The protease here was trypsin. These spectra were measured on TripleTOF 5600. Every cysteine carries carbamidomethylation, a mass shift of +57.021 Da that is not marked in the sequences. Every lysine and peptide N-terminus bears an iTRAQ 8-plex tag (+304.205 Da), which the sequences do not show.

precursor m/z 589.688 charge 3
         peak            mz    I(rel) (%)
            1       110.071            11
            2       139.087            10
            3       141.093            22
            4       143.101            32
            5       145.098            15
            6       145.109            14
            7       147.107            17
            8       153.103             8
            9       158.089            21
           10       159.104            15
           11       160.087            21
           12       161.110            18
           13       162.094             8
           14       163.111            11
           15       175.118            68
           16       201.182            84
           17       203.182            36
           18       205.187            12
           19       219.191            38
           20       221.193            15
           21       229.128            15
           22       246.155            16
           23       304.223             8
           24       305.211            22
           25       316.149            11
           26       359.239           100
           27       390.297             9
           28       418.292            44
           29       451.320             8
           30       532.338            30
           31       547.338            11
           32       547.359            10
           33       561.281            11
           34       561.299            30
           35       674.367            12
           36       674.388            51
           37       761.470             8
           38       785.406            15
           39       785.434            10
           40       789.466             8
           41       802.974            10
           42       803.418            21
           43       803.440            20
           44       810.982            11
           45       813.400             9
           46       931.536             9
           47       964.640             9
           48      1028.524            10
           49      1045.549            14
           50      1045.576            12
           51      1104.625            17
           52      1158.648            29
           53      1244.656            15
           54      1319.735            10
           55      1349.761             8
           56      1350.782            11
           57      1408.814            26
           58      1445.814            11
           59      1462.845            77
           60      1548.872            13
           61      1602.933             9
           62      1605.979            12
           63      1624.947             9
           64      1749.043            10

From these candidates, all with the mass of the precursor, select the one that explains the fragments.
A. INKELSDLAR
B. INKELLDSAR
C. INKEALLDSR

A

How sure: very strong, 99%
Fragment ions:
* 158.089 = y1-NH3
* 175.118 = y1
* 229.128 = y2-NH3
* 246.155 = y2
* 305.211 = tag ion
* 316.149 = int LSD
* 359.239 = y3
* 390.297 = a1
* 418.292 = b1
* 532.338 = b2
* 547.338 = b4^2
* 561.299 = y5
* 674.388 = y6
* 761.470 = b8^2
* 785.406 = y7-H2O
* 803.418 = y7
* 964.640 = b3
* 1349.761 = y9
* 1408.814 = b7